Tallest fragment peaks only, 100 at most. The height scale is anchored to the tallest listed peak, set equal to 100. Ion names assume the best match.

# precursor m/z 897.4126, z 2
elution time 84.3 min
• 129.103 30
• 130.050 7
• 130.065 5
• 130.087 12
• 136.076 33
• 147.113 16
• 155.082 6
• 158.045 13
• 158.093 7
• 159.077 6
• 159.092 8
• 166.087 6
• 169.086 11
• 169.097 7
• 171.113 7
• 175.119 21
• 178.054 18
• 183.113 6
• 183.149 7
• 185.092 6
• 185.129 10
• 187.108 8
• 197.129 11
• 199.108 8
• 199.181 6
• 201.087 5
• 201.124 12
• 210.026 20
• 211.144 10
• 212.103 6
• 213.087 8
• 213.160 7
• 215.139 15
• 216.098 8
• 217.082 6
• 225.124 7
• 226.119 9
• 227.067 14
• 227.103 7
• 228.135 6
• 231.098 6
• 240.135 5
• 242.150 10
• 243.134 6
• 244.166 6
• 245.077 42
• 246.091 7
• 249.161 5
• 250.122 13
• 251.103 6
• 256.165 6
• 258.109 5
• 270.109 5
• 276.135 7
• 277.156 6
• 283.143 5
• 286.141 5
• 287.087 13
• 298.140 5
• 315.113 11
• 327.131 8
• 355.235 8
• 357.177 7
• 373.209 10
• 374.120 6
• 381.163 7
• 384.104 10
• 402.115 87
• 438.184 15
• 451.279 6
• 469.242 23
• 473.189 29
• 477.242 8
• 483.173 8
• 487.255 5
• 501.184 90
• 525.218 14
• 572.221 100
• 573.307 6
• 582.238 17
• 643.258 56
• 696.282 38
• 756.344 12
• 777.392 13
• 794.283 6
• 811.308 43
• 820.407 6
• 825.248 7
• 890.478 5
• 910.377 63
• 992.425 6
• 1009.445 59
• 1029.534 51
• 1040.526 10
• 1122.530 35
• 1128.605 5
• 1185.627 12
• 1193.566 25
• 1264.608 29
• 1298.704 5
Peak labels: y1 147.113 | y2 250.122 | y3 381.163 | y4 438.184 | y5 525.218 | y6 582.238 | y7 696.282 | y8 811.308 | y9 910.377 | y10 1009.445 | y11 1122.530 | y12 1193.566 | y13 1264.608 | y1-H2O 129.103 | y1-NH3 130.087 | y8-NH3 794.283 | y10-NH3 992.425 | a2 159.077 | VAA internal 242.150 | AAL internal 256.165 | DVA internal 286.141 | VAAL internal 355.235 | DVAA internal 357.177
First choice: ADEDVAALVVDNGSGMCK 0.99
Calculated mass: 1792.7971 Da | Share of listed intensity explained: 31% | Cleavages seen: 13 of 17 | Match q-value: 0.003 | Stretches of unproven order: A1-V5

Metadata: Sample conditions: organism: Montipora capitata; material: coral tissue and skeletal matrix. Digestion was done with trypsin. Peptides were fragmented with HCD and the spectra were recorded on Q Exactive.